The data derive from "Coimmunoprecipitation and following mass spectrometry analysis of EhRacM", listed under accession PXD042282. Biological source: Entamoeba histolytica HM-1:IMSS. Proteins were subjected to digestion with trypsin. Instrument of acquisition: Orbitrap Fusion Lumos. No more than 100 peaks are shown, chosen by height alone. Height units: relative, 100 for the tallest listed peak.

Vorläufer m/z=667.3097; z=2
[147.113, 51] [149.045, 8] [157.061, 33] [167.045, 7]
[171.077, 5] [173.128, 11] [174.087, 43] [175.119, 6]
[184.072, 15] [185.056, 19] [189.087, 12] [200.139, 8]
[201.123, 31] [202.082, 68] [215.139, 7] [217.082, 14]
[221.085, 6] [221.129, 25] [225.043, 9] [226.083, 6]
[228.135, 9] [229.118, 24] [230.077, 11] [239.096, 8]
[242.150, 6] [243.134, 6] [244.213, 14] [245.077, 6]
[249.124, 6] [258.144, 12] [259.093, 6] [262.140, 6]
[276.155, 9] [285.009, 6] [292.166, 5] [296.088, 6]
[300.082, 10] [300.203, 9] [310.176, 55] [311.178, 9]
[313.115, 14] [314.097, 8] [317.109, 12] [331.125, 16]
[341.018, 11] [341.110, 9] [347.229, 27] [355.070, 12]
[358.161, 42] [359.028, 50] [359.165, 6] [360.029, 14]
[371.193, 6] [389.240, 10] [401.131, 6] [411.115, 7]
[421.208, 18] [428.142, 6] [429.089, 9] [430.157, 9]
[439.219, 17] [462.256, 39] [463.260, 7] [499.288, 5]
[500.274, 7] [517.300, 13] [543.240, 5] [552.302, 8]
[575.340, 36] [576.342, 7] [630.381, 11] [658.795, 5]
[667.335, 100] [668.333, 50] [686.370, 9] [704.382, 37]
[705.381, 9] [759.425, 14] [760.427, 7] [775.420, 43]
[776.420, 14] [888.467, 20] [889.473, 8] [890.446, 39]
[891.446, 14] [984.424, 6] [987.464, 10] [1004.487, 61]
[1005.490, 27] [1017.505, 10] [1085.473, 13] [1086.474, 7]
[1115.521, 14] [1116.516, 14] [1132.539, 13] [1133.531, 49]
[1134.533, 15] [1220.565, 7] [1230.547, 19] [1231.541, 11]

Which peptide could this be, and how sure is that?
SNDEEEIQIEK
ID confidence: 99%
Competing matches: none in contention

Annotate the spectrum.
- y1, 147.113
- a2, 174.087
- b2-H2O, 184.072
- b2-NH3, 185.056
- b2, 202.082
- y2-H2O, 258.144
- y2, 276.155
- b3-NH3, 300.082
- b3, 317.109
- int. EIQ, 371.193
- y3, 389.240
- b4-H2O, 428.142
- y4-H2O, 499.288
- y4-NH3, 500.274
- y4, 517.300
- y5, 630.381
- precursor-NH3++, 658.795
- y6, 759.425
- y6 13C, 760.427
- y7, 888.467
- y7 13C, 889.473
- y8, 1017.505
- y9, 1132.539

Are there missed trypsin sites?
None present.

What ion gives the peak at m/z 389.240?
The peak at m/z 389.240 is y3: the last 3 residues (IEK), charge 1+.

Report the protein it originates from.
Heat shock protein 70, putative (EHI_133950, B1N3C9), residues 503 to 513.

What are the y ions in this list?
y1, y2, y3, y4, y5, y6, y7, y8 and y9.